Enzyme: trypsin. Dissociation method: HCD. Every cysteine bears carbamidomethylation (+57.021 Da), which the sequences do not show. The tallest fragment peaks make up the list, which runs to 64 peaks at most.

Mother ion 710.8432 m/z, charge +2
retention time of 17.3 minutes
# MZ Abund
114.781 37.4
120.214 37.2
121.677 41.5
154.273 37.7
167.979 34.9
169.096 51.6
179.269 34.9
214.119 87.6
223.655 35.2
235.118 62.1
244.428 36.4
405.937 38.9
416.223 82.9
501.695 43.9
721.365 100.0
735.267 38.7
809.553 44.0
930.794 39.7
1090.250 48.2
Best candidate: VNLEEDPHAPGSR
Confidence: 0.55
Other candidates: n/a
Measured neutral mass: 1419.672 Da
Identified fragments: [(214.119, "b2"), (416.223, "y4"), (721.365, "y7")]